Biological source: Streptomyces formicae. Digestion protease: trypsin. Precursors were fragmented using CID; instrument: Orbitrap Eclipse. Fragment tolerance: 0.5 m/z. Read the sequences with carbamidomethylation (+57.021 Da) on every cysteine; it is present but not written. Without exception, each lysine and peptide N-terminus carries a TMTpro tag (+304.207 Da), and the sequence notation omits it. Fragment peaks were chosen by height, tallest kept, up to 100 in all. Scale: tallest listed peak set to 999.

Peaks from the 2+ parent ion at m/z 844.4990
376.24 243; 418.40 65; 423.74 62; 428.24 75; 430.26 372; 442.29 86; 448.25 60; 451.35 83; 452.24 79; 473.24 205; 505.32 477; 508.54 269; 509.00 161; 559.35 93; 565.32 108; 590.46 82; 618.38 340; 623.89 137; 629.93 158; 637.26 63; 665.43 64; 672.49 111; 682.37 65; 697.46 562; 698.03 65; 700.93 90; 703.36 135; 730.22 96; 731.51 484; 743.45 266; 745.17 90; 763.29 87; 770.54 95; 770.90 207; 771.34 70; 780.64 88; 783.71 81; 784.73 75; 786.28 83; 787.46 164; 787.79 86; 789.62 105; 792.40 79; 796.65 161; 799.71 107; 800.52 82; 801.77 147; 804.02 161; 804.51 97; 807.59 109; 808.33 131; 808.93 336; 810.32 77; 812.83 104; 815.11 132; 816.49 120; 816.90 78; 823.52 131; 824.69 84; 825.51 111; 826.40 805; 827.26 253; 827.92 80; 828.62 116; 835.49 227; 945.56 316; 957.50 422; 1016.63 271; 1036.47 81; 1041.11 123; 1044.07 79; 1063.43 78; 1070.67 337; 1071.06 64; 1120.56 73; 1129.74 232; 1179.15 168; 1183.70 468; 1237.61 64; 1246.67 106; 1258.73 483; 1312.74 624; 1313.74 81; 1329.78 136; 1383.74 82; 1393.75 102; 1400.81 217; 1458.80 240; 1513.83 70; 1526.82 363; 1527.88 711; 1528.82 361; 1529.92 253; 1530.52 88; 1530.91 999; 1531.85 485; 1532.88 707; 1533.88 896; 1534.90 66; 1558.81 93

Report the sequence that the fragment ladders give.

The precursor at m/z 844.4990 with charge 2+ has a neutral mass of 1686.983 Da.

y series (read from the C-terminus; start 19.018, water plus a proton):
y? 430.26: +411.24 = residues left unassigned
y? 559.35: +129.09 = E
y? 672.49: +113.14 = L/I
y? 743.45: +70.96 = A
y? 957.50: +214.05 = possibly D + V, or L/I + T
y? 1070.67: +113.17 = L/I
y? 1183.70: +113.03 = L/I
y? 1312.74: +129.04 = E
The gap from the last y ion to the whole peptide (MH+) is 375.25, which corresponds to A with the terminal +304.21

b series read N-terminus first; origin at a proton (1.007):
b1 376.24: +375.23 = A with the terminal +304.21
b2 505.32: +129.08 = E
b3 618.38: +113.06 = L/I
b4 731.51: +113.13 = L/I
b6 945.56: +214.05 = possibly D + V, or L/I + T
b7 1016.63: +71.07 = A
b8 1129.74: +113.11 = L/I
b9 1258.73: +128.99 = E
b10 1329.78: +71.05 = A
b11 1400.81: +71.03 = A
b12 1513.83: +113.02 = L/I
Last b ion to whole peptide (MH+, less water): 156.15 = R

What the steps support is AELL[214.05]ALEAALR; they leave the rest open. Read L as L or I.

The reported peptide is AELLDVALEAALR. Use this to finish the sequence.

Gap 214.05 -> DV (214.095)
The peptide's calculated mass is 1686.984 Da.

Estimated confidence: 0.99
Fragment annotation:
  1312.74 y12
  731.51 b4
  1258.73 b9
  505.32 b2
  1183.70 y11
  957.50 y9
  430.26 y4
  618.38 b3
  1070.67 y10
  945.56 b6
  1016.63 b7
  743.45 y7
  376.24 b1
  1129.74 b8
  835.49 precursor-H2O++
  1400.81 b11
  1329.78 b10
  825.51 y8-NH3
  672.49 y6
  559.35 y5
  590.46 a3
  1313.74 y12 M+1
  1513.83 b12